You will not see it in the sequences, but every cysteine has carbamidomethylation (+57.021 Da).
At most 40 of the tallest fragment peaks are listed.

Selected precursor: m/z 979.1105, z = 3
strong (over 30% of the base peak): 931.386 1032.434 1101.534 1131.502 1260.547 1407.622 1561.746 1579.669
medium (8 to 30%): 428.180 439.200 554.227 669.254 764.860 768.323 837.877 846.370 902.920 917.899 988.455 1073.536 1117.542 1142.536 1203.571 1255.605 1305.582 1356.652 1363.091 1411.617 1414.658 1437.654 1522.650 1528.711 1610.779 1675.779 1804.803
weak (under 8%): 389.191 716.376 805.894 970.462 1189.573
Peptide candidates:
1. LPDSFRPSSNPGTGDFEVTYVDDTM[Dioxidation]R [85%]
2. none of these [15%]
Theoretical neutral mass: 2934.2978 Da | Share of listed intensity explained: 79% | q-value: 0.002 | Order not fixed by the main ion series: S4-R6, P7-N10, P11-G12, T24-R26
Ions assigned: 428.18 [int PGTGD], 439.20 [y3], 554.23 [y4], 669.25 [y5], 716.38 [b6], 764.86 [b15^2], 768.32 [y6], 902.92 [b17^2], 917.90 [y16^2], 931.39 [y7], 970.46 [b9-17], 1032.43 [y8], 1073.54 [a10], 1101.53 [b10], 1131.50 [y9], 1255.61 [b12], 1260.55 [y10], 1305.58 [y23^2], 1356.65 [b13], 1363.09 [y24^2], 1407.62 [y11], 1411.62 [y25^2], 1522.65 [y12], 1528.71 [b15], 1579.67 [y13], 1675.78 [b16], 1804.80 [b17]

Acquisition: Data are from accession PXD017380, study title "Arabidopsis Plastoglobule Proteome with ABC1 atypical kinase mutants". Origin (species): Arabidopsis thaliana. Conditions of this sample: strain: Col-0; time: 2.5 weeks growth; medium: soil, 16 hour photoperiod. enzyme=trypsin. Instrument: Q Exactive.